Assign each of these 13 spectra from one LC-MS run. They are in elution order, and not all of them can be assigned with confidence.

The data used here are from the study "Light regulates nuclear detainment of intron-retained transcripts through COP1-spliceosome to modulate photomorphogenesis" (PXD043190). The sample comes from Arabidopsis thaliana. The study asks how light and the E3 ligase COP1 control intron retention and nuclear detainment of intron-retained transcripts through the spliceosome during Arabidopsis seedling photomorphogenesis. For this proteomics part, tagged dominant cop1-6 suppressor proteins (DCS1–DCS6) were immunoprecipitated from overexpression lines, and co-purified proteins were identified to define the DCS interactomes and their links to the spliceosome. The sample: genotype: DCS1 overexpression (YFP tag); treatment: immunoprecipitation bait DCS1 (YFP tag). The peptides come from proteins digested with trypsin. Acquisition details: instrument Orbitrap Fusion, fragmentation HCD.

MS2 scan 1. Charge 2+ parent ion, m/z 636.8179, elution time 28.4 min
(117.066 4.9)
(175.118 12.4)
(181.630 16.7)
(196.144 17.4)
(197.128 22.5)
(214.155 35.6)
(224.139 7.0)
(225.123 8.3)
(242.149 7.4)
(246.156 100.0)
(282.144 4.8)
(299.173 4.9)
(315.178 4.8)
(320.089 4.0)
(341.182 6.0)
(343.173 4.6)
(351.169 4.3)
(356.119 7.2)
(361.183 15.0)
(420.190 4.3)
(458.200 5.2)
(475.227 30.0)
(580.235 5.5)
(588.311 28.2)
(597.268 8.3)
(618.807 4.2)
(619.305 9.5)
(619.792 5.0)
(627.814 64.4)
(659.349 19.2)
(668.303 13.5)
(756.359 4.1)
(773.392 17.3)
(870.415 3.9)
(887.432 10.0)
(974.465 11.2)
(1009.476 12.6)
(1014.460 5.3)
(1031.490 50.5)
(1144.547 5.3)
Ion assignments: y1 (175.118) | a2 (214.155) | b2-18 (224.139) | b2-17 (225.123) | b2 (242.149) | y2 (246.156) | b3-17 (282.144) | b3 (299.173) | y3-18 (343.173) | y3 (361.183) | y4-17 (458.200) | y4 (475.227) | y5 (588.311) | b6-17 (597.268) | p-18(2+) (627.814) | y6 (659.349) | b7-17 (668.303) | y7-17 (756.359) | y7 (773.392) | y8-17 (870.415) | y8 (887.432) | y9 (974.465) | b10-18 (1009.476) | y10-17 (1014.460) | y10 (1031.490)
Possible identities:
- QLGSNNALNN(deam)AR: 99%

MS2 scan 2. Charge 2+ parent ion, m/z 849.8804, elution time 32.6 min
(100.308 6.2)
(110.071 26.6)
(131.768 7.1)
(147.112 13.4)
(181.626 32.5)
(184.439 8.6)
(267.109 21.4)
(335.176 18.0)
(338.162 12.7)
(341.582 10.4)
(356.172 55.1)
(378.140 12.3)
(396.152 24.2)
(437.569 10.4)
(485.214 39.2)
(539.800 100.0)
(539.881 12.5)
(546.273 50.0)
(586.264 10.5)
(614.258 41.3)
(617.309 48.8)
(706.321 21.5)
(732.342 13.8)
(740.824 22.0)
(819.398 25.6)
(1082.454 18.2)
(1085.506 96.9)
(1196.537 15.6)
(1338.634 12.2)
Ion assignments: imm. H (110.071) | y1 (147.112) | int(HE) (267.109) | y3 (335.176) | b3-18 (338.162) | b3 (356.172) | int(HEE-18) (378.140) | int(HEE) (396.152) | b4 (485.214) | y5 (546.273) | a5 (586.264) | b5 (614.258) | y6 (617.309) | y7 (732.342) | y15(2+) (740.824) | b11 (1082.454) | y12 (1085.506) | y13-18 (1196.537)
Possible identities:
- AFHEEPAGGADAPNGMK: 99%

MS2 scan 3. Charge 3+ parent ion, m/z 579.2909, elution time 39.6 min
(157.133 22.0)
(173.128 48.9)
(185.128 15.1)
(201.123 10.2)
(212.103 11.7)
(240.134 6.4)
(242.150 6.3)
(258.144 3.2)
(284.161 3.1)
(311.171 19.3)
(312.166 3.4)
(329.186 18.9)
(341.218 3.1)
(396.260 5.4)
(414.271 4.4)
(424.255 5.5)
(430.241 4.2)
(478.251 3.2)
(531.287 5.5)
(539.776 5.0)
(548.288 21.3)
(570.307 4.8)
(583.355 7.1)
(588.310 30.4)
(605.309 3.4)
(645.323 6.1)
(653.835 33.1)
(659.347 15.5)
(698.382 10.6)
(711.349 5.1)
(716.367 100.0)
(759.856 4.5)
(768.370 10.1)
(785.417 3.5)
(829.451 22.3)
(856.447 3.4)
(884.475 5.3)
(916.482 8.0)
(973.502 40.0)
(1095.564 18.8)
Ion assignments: a2 (173.128) | b2 (201.123) | y3 (341.218) | y9-17(2+) (539.776) | y9(2+) (548.288) | y10(2+) (605.309) | y11-17(2+) (645.323) | y11(2+) (653.835) | y12(2+) (711.349) | y13-17(2+) (759.856) | y13(2+) (768.370) | y7 (884.475) | y9 (1095.564)
Possible identities:
- SLNDPNPNWSNRPPK: 90%

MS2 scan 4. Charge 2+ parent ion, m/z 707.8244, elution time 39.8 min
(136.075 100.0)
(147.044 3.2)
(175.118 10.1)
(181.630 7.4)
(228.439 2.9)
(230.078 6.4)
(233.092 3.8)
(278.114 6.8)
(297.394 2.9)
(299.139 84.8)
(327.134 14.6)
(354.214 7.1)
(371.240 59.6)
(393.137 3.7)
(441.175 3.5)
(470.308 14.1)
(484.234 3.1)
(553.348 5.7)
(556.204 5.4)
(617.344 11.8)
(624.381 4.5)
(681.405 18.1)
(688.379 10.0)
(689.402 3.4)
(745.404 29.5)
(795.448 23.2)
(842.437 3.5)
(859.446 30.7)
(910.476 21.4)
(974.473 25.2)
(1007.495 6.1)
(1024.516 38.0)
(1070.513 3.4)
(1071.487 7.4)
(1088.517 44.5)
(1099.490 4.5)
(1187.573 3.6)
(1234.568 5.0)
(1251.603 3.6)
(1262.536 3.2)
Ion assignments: imm. Y (136.075) | y1 (175.118) | int(ND) (230.078) | int(YN) (278.114) | a2 (299.139) | b2 (327.134) | y3-17 (354.214) | y3 (371.240) | b3 (441.175) | y4 (470.308) | y5-64 (553.348) | b4 (556.204) | y5 (617.344) | y6-64 (624.381) | y7-64 (681.405) | y6 (688.379) | y7 (745.404) | y8-64 (795.448) | y8 (859.446) | y9-64 (910.476) | y9 (974.473) | y10-64 (1024.516) | y10-18 (1070.513) | y10-17 (1071.487) | y10 (1088.517)
Possible identities:
- YYNDNGAM(ox)VPVR: 99%

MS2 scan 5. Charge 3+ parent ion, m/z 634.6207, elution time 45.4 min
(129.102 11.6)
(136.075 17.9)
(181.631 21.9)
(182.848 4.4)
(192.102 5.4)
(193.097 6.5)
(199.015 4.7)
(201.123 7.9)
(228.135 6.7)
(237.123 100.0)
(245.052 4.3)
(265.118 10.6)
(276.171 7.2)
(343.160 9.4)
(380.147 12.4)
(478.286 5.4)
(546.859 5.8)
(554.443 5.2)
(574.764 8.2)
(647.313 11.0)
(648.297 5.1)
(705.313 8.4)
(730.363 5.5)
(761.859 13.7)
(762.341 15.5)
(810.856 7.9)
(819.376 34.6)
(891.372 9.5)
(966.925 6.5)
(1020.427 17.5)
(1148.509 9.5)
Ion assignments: y1-18 (129.102) | imm. Y (136.075) | int(LN) (228.135) | a2 (237.123) | b2 (265.118) | int(FK) (276.171) | int(DLN) (343.160) | b3 (380.147) | y10(2+) (574.764) | y6 (647.313) | y11(2+) (648.297) | y12(2+) (705.313) | y13(2+) (761.859) | y7 (762.341) | y14-17(2+) (810.856) | y14(2+) (819.376) | y8 (891.372) | y9 (1020.427) | y10 (1148.509)
Possible identities:
- TYDLNFKEEN(deam)NNGSQK: 65%
- TYDLNFKEENNN(deam)GSQK: 25%
- TYDLNFKEENN(deam)NGSQK: 5%

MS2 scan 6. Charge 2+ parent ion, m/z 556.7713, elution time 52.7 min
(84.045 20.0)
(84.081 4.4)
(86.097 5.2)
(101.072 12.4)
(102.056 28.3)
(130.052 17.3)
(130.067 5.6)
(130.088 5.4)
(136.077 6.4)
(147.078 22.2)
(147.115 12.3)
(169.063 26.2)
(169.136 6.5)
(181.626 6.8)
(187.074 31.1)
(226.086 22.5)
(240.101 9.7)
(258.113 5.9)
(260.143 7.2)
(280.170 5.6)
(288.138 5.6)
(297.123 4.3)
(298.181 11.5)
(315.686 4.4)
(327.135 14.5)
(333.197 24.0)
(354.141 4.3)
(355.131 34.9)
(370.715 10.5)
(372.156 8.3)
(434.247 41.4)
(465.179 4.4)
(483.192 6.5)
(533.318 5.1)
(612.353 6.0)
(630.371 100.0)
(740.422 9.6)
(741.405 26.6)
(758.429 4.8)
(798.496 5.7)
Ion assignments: imm. E-18 (84.045) | imm. K-17 (84.081) | imm. Q (101.072) | imm. E (102.056) | y1-17 (130.088) | y1 (147.115) | b2 (169.063) | int(GE) (187.074) | b3 (226.086) | int(EQ-18) (240.101) | int(EQ) (258.113) | int(TW-28) (260.143) | int(PVT-18) (280.170) | int(TW) (288.138) | int(PVT) (298.181) | y5(2+) (315.686) | a4 (327.135) | y2 (333.197) | b4 (355.131) | y6-18(2+) (370.715) | y3 (434.247) | b5-18 (465.179) | b5 (483.192) | y4 (533.318) | y5-18 (612.353) | y5 (630.371) | y6-18 (740.422) | y6-17 (741.405) | y6 (758.429)
Possible identities:
- AN(-nh3)GEQPVTWK: 75%

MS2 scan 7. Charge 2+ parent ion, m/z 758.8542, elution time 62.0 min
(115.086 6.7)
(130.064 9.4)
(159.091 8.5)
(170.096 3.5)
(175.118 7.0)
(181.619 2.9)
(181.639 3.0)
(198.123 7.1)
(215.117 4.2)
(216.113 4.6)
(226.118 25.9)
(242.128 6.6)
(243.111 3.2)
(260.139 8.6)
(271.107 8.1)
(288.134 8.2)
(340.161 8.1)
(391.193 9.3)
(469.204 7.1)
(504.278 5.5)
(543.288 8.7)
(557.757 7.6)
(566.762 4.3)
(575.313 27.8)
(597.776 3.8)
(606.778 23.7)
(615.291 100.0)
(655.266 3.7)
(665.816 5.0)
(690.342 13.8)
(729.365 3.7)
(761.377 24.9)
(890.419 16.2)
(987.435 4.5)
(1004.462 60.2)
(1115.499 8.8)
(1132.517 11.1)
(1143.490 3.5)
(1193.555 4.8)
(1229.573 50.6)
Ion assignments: imm. W (159.091) | y1 (175.118) | int(PQ-28) (198.123) | int(PQ) (226.118) | int(QN) (243.111) | a2 (260.139) | b2 (288.134) | int(PQN) (340.161) | y3 (391.193) | int(PQNE) (469.204) | y4 (504.278) | y10-18(2+) (557.757) | y10(2+) (566.762) | y5 (575.313) | y11-17(2+) (606.778) | y11(2+) (615.291) | int(PQNEAD) (655.266) | y12(2+) (665.816) | y6 (690.342) | y7 (761.377) | y8 (890.419) | y9-17 (987.435) | y9 (1004.462) | y10-17 (1115.499) | y10 (1132.517) | y11 (1229.573)
Possible identities:
- WTPQNEADALSER: 99%

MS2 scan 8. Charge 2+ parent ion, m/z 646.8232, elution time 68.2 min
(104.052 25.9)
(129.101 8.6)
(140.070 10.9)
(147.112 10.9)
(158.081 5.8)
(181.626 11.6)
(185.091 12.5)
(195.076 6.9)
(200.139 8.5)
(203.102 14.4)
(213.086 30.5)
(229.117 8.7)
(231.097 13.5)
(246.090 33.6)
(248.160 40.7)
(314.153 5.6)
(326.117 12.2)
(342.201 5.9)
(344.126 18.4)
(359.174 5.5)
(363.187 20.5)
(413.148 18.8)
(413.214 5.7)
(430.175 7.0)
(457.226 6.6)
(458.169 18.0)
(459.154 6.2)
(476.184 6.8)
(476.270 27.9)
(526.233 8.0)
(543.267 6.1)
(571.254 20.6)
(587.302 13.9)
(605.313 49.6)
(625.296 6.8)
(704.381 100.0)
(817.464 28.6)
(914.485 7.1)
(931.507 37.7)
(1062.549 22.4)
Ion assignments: imm. M (104.052) | y1-18 (129.101) | y1 (147.112) | a2 (203.102) | b2-18 (213.086) | int(VE) (229.117) | b2 (231.097) | int(MN) (246.090) | y2 (248.160) | int(IVE) (342.201) | b3-18 (344.126) | int(MNI) (359.174) | y3 (363.187) | int(VELD) (457.226) | b4-18 (458.169) | b4-17 (459.154) | b4 (476.184) | y4 (476.270) | b5-18 (571.254) | y5-18 (587.302) | y5 (605.313) | y6 (704.381) | y7 (817.464) | y8-17 (914.485) | y8 (931.507) | y9 (1062.549)
Possible identities:
- ETMNIVELDTK: 99%

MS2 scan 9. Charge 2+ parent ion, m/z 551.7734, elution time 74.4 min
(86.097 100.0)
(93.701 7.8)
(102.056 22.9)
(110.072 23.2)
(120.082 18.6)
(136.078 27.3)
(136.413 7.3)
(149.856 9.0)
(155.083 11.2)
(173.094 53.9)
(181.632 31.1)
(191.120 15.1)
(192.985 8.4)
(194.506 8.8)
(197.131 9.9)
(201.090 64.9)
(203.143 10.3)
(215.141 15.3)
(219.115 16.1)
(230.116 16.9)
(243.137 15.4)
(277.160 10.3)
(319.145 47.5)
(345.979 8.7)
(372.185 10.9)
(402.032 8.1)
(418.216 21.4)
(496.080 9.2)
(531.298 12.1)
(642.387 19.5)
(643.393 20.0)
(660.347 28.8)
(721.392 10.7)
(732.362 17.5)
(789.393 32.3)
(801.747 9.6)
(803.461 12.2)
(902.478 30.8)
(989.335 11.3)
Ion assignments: imm. L/I (86.097) | imm. E (102.056) | imm. H (110.072) | imm. Y (136.078) | a2 (173.094) | b2 (201.090) | int(EL-28) (215.141) | int(EL) (243.137) | y2 (319.145) | int(ELE) (372.185) | y3 (418.216) | y4 (531.298) | y5 (660.347) | y6 (789.393) | y7 (902.478)
Possible identities:
- AELEEIVHY: 99%

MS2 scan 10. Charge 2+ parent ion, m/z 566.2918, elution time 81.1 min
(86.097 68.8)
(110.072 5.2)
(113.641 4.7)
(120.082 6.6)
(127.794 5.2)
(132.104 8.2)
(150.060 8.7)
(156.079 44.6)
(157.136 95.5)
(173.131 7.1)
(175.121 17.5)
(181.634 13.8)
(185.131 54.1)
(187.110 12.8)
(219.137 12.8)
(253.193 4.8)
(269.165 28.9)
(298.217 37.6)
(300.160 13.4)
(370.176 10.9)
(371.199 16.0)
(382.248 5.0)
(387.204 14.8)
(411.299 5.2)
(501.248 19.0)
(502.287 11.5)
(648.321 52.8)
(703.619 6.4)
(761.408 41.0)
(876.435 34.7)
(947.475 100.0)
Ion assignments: imm. L/I (86.097) | imm. F (120.082) | a2 (157.136) | y1 (175.121) | b2 (185.131) | int(IAD) (300.160) | y3-17 (370.176) | b4 (371.199) | y3 (387.204) | y4 (501.248) | y5 (648.321) | y6 (761.408) | y7 (876.435) | y8 (947.475)
Possible identities:
- AIADLFNPDR: 99%

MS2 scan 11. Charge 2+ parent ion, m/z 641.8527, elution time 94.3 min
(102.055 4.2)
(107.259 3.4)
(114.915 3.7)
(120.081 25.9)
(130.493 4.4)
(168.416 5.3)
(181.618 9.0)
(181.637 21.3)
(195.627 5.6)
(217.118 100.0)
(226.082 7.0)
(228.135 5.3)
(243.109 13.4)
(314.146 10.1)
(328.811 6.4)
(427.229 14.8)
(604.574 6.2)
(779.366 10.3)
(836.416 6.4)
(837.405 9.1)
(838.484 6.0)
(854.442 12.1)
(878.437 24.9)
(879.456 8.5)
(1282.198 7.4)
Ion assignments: y1-18 (102.055) | y2 (217.118) | b2-17 (226.082) | b2 (243.109) | b3 (314.146) | b4 (427.229) | b9-17 (837.405) | b9 (854.442)
Possible identities:
- NQALIDAGAIVPT: 90%

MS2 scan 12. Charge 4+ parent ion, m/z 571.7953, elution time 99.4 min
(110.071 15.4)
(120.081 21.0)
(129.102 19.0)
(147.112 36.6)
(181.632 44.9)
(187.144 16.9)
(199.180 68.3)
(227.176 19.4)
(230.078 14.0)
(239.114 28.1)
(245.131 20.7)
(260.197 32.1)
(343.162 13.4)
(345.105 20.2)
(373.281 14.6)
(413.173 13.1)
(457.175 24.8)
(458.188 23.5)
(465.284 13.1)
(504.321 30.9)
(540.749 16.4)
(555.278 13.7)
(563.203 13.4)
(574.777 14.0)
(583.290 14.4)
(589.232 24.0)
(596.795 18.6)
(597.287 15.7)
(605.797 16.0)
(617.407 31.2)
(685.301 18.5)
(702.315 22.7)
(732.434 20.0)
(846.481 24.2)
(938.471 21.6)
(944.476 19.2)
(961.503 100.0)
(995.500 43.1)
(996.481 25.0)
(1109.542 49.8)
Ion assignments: imm. H (110.071) | imm. F (120.081) | y1-18 (129.102) | y1 (147.112) | y3(2+) (187.144) | a2 (199.180) | b2 (227.176) | int(DN) (230.078) | int(TH) (239.114) | int(IM) (245.131) | y2 (260.197) | int(LDN) (343.162) | int(DND) (345.105) | y3 (373.281) | int(LDND) (458.188) | b4 (465.284) | y4 (504.321) | b10(2+) (555.278) | b11-18(2+) (596.795) | b11-17(2+) (597.287) | b11(2+) (605.797) | y5 (617.407) | y6 (732.434) | y7 (846.481) | b8 (938.471) | y8-17 (944.476) | y8 (961.503) | b9 (995.500) | b10 (1109.542)
Possible identities:
- IITHPNFN(deam)GNTLDNDIMLIK: 80%
- IITHPN(deam)FNGNTLDNDIMLIK: 15%

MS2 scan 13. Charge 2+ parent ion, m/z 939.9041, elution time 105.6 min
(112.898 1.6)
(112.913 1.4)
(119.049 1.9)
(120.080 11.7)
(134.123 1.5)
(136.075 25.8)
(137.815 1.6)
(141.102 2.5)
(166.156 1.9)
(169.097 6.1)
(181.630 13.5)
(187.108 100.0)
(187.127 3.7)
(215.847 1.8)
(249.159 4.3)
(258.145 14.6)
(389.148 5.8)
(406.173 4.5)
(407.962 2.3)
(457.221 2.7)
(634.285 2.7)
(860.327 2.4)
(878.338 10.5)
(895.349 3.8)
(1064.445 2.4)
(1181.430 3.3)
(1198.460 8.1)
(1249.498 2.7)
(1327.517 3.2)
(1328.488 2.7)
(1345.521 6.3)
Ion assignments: imm. F (120.080) | imm. Y (136.075) | y2-18 (169.097) | y2 (187.108) | y3 (258.145) | b3-17 (389.148) | b3 (406.173) | b5 (634.285) | b7-17 (878.338) | b10-17 (1181.430) | b10 (1198.460) | b11-18 (1327.517) | b11-17 (1328.488) | b11 (1345.521)
Possible identities:
- QYNLDNM(ox)MDGFYIAPA: 85%